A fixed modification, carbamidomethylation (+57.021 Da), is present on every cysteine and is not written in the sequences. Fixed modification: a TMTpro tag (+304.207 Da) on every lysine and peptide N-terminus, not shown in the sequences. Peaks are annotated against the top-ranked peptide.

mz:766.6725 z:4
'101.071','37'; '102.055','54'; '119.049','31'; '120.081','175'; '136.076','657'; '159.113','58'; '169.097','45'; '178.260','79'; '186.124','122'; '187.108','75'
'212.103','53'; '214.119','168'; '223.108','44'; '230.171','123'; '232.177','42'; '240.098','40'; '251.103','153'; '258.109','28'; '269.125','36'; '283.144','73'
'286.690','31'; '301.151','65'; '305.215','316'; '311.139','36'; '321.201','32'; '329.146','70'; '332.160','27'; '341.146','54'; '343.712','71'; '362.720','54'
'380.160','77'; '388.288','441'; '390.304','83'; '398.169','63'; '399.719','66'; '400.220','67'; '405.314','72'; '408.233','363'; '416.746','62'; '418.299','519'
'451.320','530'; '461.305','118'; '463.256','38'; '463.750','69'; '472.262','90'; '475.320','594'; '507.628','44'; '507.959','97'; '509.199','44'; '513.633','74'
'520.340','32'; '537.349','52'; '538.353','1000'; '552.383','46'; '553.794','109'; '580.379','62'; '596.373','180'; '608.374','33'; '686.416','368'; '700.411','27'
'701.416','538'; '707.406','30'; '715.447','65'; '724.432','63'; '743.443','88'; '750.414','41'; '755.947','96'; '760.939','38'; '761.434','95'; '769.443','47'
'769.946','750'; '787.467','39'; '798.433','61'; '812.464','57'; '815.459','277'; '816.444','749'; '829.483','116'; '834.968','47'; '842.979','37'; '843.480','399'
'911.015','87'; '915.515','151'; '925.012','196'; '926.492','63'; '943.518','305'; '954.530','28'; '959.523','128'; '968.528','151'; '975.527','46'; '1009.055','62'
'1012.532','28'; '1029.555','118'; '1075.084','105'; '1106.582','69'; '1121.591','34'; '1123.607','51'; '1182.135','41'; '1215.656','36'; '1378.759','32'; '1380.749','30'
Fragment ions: {"451.320": "y1", "538.353": "y2", "701.416": "y3", "816.444": "y4", "915.515": "y5", "1029.555": "y6", "1215.656": "y8", "750.414": "y13^3", "418.299": "b1", "475.320": "b2", "686.416": "b4", "815.459": "b5", "943.518": "b6", "1106.582": "b7", "769.946": "b8^2", "843.480": "b9^2", "925.012": "b10^2", "968.528": "b11^2", "1075.084": "b13^2", "1182.135": "b15^2", "520.340": "y2-18", "399.719": "y4-18^2", "1012.532": "y6-17", "798.433": "b5-17", "926.492": "b6-17", "760.939": "b8-18^2", "761.434": "b8-17^2", "834.968": "b9-17^2", "959.523": "b11-18^2", "1009.055": "b12-18^2", "390.304": "a1", "787.467": "a5", "159.113": "internal SV-28", "169.097": "internal SV-18", "186.124": "internal VN-28", "187.108": "internal SV", "212.103": "internal PN", "214.119": "internal VN", "223.108": "internal YS-28", "240.098": "internal EQ-18", "251.103": "internal YS", "258.109": "internal EQ", "269.125": "internal GPN", "283.144": "internal FY-28", "301.151": "internal SVN", "311.139": "internal FY", "329.146": "internal NVD", "341.146": "internal PNE", "380.160": "internal FYS-18", "398.169": "internal FYS", "400.220": "internal SVNV", "552.383": "internal KF-28", "580.379": "internal KF", "596.373": "internal YK", "724.432": "internal QYK", "743.443": "internal YKF", "101.071": "immonium Q", "102.055": "immonium E", "120.081": "immonium F", "136.076": "immonium Y", "305.215": "cleaved tag"}
What it could be:
1. LGPNEQYKFYSVNVDYSK	0.99
Chemical formula: C123[13C]21H218N26[15N]6O40 | Calculated mass: 3062.6535 Da | Bond coverage: 16 of 17 | Source protein: Cytochrome c oxidase subunit NDUFA4 (Ndufa4, Q62425) | Order taken from the database: P3-N4

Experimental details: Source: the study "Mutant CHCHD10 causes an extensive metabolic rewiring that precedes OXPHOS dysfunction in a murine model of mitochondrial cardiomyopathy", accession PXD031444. Derived from Mus musculus. Sample conditions: material: heart. The digesting enzyme was trypsin. Tandem mass spectra were obtained on Orbitrap Fusion Lumos by means of HCD fragmentation.